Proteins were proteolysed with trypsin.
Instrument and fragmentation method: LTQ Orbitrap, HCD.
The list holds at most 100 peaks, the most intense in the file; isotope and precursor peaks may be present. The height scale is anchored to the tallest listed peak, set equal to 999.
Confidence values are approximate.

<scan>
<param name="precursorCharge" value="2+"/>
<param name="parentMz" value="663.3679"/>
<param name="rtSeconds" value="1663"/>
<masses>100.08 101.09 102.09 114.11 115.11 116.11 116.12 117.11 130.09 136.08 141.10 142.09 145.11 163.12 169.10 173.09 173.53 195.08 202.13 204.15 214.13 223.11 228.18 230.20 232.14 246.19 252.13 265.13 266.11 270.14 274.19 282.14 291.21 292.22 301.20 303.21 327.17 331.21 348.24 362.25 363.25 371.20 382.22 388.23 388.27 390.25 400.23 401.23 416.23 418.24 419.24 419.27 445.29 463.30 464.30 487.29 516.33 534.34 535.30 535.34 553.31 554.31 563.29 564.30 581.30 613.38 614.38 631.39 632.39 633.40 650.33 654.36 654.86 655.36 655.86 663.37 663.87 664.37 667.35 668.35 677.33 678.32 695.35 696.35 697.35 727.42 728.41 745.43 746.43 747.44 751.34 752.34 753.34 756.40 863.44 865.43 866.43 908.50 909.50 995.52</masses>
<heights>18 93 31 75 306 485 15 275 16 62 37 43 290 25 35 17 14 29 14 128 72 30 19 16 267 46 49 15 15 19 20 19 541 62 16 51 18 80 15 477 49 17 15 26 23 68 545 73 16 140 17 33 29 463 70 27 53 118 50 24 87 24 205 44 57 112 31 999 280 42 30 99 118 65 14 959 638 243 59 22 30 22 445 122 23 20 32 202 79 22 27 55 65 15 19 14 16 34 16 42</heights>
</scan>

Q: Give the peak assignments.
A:
114.11,tag reporter
115.11,tag reporter
116.11,tag reporter
116.12,tag reporter
117.11,tag reporter
136.08,immonium Y
141.10,int(PA-28)
145.11,cleaved tag
169.10,int(PA)
173.09,int(AT)
204.15,a1
232.14,b1
252.13,int(PAT-18)
270.14,int(PAT)
274.19,y1-17
291.21,y1
292.22,y1 iso1
303.21,a2
331.21,b2
362.25,y2
363.25,y2 iso1
390.25,a3
400.23,b3-18
401.23,b3-18 iso1
418.24,b3
419.24,b3 iso1
445.29,y3-18
463.30,y3
464.30,y3 iso1
516.33,y4-18
534.34,y4
535.34,y4 iso1
553.31,a4
554.31,a4 iso1
563.29,b4-18
564.30,b4-18 iso1
581.30,b4
613.38,y5-18
614.38,y5-18 iso1
631.39,y5
632.39,y5 iso1
633.40,y5 iso2
654.36,parent-18(2+)
654.86,parent-17(2+)
655.36,parent-17(2+) iso1
663.37,parent(2+)
663.87,parent(2+) iso1
664.37,parent(2+) iso2
667.35,a5
668.35,a5 iso1
677.33,b5-18
678.32,b5-17
695.35,b5
696.35,b5 iso1
697.35,b5 iso2
727.42,y6-18
728.41,y6-17
745.43,y6
746.43,y6 iso1
747.44,y6 iso2
863.44,b7
908.50,y7
909.50,y7 iso1
995.52,y8

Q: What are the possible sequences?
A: [+144.1021]-SVSYNPATAK[+144.1021] [almost certain, 99%]

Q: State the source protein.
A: Carbonic anhydrase 1 (CA1, P00915), residues 49 to 58.

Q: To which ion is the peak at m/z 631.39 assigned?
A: Ion: y5. m/z: 631.39. Corresponds to the last 5 residues (PATAK), charge 1+.